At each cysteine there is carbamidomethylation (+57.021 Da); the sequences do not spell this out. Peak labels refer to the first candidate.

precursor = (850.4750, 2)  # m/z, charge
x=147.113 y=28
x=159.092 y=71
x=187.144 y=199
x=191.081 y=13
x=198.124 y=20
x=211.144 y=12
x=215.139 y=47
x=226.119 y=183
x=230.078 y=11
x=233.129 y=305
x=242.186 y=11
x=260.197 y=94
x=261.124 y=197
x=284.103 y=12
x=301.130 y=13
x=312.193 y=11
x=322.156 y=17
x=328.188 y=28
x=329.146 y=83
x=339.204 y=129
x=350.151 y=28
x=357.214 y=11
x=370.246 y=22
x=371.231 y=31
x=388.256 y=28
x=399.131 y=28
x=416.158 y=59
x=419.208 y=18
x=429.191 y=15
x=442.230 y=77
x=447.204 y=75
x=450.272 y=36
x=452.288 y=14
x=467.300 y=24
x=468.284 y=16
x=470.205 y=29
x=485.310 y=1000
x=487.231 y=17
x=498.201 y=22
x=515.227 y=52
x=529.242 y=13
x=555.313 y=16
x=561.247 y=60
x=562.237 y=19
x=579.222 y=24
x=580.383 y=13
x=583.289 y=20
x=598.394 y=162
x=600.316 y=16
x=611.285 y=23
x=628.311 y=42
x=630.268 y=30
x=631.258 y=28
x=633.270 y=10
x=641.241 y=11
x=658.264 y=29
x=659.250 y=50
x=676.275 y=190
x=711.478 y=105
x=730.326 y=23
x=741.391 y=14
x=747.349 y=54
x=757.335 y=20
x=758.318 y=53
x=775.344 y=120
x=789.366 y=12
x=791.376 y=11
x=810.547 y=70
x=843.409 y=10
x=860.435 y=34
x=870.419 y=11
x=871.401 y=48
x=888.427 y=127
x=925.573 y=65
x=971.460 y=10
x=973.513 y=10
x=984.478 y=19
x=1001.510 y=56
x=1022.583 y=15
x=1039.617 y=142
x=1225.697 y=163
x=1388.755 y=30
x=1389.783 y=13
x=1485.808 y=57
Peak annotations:
147.113,y_1
159.092,W immonium
187.144,a_2
198.124,int PQ-CO
211.144,int LP
215.139,b_2
226.119,int PQ
230.078,int ND
233.129,int PY-CO
242.186,y_2-H2O
260.197,y_2
261.124,int PY
301.130,int WN
312.193,b_3
322.156,int YW-CO
328.188,int DVI
329.146,int NDV
339.204,int IPQ
350.151,int YW
370.246,y_3-H2O
371.231,y_3-NH3
388.256,y_3
416.158,int WND
442.230,int NDVI
447.204,int PYW
452.288,int IIPQ
467.300,y_4-H2O
468.284,y_4-NH3
485.310,y_4
515.227,int WNDV
561.247,int PYWN
579.222,int YWND
598.394,y_5
676.275,int PYWND
711.478,y_6
775.344,int PYWNDV
810.547,y_7
925.573,y_8
971.460,b_8-H2O
1022.583,y_9-NH3
1039.617,y_9
1225.697,y_10
1388.755,y_11
1485.808,y_12
Interpretation: TLPYWNDVIIPQLK
Assignment confidence: firm
Mods: none
Precursor error: +0.6 ppm
Share of listed intensity explained: 80%
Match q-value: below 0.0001

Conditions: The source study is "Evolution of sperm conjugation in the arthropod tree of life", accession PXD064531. The peptides come from proteins digested with trypsin. Source instrument: Orbitrap Fusion Lumos.